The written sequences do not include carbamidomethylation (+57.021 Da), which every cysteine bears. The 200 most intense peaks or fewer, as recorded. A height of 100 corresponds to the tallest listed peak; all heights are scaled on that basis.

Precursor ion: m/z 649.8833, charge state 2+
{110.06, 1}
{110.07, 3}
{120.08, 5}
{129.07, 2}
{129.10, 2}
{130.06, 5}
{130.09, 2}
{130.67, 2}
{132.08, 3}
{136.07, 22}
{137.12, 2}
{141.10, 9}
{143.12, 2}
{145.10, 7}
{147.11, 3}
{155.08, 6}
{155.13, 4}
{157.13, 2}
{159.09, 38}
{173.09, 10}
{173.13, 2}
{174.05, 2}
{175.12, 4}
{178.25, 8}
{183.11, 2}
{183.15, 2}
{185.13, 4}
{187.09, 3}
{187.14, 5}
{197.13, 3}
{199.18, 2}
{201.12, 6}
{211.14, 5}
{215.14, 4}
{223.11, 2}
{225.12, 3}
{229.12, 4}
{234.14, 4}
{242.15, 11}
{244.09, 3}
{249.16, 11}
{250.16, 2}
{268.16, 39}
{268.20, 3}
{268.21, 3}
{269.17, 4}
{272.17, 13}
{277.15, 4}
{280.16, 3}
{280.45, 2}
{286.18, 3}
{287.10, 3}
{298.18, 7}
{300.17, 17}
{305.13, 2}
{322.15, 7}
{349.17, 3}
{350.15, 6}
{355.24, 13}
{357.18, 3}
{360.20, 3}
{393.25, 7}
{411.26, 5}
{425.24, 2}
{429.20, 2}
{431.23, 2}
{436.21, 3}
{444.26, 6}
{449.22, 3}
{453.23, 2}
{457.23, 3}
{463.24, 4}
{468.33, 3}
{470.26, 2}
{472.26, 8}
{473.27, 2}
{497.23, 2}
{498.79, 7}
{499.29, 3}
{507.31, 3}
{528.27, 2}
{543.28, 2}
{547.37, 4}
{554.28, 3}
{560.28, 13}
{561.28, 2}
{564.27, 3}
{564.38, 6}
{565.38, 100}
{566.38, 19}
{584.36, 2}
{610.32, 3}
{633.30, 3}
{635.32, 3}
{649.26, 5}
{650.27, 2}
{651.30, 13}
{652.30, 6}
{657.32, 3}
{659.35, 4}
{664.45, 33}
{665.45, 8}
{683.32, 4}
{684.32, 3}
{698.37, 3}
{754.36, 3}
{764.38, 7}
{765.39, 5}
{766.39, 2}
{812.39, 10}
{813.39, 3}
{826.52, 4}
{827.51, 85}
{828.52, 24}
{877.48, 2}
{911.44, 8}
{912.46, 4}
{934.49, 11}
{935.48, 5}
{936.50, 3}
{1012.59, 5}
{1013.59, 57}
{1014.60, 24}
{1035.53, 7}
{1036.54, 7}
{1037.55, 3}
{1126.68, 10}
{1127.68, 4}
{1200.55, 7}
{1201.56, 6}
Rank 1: ATLWYVPLSLK(+8) [confident, 99%]
Mods: a heavy SILAC label on K11; Calculated monoisotopic mass: 1297.7526 Da; Mass error: -0.4 ppm; Explained intensity: 65%; Bond coverage: 9 of 10; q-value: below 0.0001; Taxon: Homo sapiens; Order not shown by the fragments: A1-T2
Peak annotations:
136.07 imm(Y)
137.12 y1-H2O
145.10 a2
155.08 b2-H2O
155.13 y1
159.09 imm(W)
173.09 b2
173.13 int(LS-CO)
183.11 int(LS-H2O)
183.15 int(PL-CO)
187.14 int(TL-CO)
197.13 int(VP)
201.12 int(LS)
211.14 int(PL)
215.14 int(TL)
268.16 b3-H2O
268.21 y2
269.17 b3-H2O iso1
272.17 int(LW-CO)
280.16 int(PLS-H2O)
286.18 b3
298.18 int(PLS)
300.17 int(LW)
322.15 int(WY-CO)
350.15 int(WY)
355.24 y3
411.26 int(PLSL)
444.26 a4
449.22 int(WYV)
468.33 y4
472.26 b4
498.79 y8-NH3++
499.29 y8-NH3++ iso1
507.31 y8++
547.37 y5-H2O
565.38 y5
566.38 y5 iso1
635.32 b5
664.45 y6
665.45 y6 iso1
827.51 y7
828.52 y7 iso1
1013.59 y8
1014.60 y8 iso1
1126.68 y9
1127.68 y9 iso1

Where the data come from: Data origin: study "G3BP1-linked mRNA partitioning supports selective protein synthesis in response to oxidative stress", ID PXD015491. organism=Homo sapiens. The sample: strain: PC-3; material: cells; extract: streptavidin pull-down of APEX-biotinylated proteins; silac mix: light empty-vector APEX control and heavy APEX-G3BP1. The digesting enzyme was trypsin. The measurements used Orbitrap Fusion Lumos as the mass spectrometer and HCD for fragmentation.